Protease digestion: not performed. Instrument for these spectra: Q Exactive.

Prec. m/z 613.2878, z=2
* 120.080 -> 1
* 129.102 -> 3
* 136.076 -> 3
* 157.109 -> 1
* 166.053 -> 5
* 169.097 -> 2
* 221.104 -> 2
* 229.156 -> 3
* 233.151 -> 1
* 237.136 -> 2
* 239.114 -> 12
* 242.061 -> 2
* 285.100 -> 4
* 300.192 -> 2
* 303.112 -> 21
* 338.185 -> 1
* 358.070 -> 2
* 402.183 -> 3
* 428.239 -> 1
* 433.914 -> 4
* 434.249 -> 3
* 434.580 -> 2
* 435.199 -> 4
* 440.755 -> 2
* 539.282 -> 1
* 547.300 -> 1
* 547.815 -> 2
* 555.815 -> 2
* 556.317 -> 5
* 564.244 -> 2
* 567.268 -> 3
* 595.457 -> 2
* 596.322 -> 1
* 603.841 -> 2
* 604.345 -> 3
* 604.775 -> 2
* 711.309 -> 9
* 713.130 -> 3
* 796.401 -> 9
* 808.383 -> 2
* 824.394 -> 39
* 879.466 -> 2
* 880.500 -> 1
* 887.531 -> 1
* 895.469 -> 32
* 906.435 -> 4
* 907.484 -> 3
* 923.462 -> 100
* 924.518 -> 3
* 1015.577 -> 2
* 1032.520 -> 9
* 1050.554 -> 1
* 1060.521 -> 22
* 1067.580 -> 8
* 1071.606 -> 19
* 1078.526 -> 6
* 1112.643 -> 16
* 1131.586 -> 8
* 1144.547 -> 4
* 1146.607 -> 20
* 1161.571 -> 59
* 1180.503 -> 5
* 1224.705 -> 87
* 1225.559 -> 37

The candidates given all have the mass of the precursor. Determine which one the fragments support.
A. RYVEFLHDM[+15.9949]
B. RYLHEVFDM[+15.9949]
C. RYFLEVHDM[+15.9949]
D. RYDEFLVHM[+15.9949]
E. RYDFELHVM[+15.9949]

Chosen: D (RYDEFLVHM[+15.9949]). Compare the matched b and y ions: 2 for A, 2 for B, 2 for C, 9 for D and 6 for E.

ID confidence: firm
Fragment annotation:
166.053,y1
303.112,y2
402.183,y3
435.199,b3
564.244,b4
711.309,b5
824.394,b6
923.462,b7
1060.521,b8
239.114,y2-64
285.100,y2-18
338.185,y3-64
906.435,b7-17
796.401,a6
895.469,a7
1032.520,a8
604.775,precursor-17^2
1225.559,precursor
120.080,imm F
136.076,imm Y